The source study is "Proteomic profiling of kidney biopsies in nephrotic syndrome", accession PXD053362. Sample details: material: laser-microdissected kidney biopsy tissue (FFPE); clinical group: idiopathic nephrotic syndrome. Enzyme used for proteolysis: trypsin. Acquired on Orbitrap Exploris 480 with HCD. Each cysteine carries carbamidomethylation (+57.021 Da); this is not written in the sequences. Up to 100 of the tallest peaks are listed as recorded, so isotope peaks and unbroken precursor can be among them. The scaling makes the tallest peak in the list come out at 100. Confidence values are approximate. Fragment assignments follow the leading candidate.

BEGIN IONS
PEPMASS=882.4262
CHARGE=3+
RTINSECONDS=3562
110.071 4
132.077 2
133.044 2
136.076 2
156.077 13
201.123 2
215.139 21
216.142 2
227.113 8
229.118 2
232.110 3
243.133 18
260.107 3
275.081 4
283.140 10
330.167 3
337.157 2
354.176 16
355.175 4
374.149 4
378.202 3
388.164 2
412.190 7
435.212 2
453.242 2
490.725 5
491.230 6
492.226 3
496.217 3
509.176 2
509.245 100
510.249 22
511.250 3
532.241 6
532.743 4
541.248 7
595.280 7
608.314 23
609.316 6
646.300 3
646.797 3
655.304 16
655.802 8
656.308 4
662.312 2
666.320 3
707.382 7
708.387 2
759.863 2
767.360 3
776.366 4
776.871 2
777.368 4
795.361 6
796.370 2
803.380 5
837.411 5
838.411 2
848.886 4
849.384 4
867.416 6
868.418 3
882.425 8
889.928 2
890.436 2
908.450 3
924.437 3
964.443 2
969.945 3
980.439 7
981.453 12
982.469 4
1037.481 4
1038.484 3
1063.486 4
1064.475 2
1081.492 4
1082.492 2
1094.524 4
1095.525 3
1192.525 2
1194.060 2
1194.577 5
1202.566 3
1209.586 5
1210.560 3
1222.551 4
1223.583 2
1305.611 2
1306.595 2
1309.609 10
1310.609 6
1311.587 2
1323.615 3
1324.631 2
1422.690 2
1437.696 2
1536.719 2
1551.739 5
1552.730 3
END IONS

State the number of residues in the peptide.
A total of 25 residues.

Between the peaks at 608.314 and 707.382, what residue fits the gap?
Observed difference: 99.068. Matching residue: valine (V). Residue mass: 99.068.

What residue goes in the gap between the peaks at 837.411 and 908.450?
Subtraction gives 71.039, which matches the residue mass of alanine (A) (71.037).

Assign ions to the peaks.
[(156.077, "y1"), (227.113, "y2"), (412.190, "y4"), (509.245, "y5"), (608.314, "y6"), (707.382, "y7"), (867.416, "y8"), (981.453, "y9"), (491.230, "y9^2+"), (1209.586, "y11"), (243.133, "b2"), (837.411, "b8"), (908.450, "b9"), (1037.481, "b10"), (1094.524, "b11"), (1222.551, "b12"), (1323.615, "b13"), (662.312, "b13^2+"), (1551.739, "b15"), (776.366, "b15^2+"), (889.928, "b17^2+"), (969.945, "b18^2+"), (492.226, "y5-NH3"), (964.443, "y9-NH3"), (1192.525, "y11-NH3"), (1305.611, "b13-H2O"), (1306.595, "b13-NH3"), (767.360, "b15-H2O^2+"), (215.139, "a2"), (1194.577, "a12"), (882.425, "precursor^3+"), (201.123, "int LD-CO"), (229.118, "int LD"), (232.110, "int CV-CO"), (260.107, "int CV"), (275.081, "int NC"), (283.140, "int PGQ"), (330.167, "int TLD"), (354.176, "int PGQA"), (374.149, "int NCV"), (388.164, "int LNC"), (496.217, "int PSSSH"), (595.280, "int PSSSHV"), (110.071, "imm. H"), (133.044, "imm. C(cam)"), (216.142, "a2 isotope"), (510.249, "y5 isotope"), (511.250, "y5 2nd isotope"), (609.316, "y6 isotope"), (708.387, "y7 isotope"), (776.871, "b15^2+ isotope"), (777.368, "b15^2+ 2nd isotope"), (838.411, "b8 isotope"), (868.418, "y8 isotope"), (890.436, "b17^2+ isotope"), (1038.484, "b10 isotope"), (1095.525, "b11 isotope"), (1552.730, "b15 isotope")]

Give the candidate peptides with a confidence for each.
IEPSSSHVAEGQTLDLNCVVPGQAH, 0.99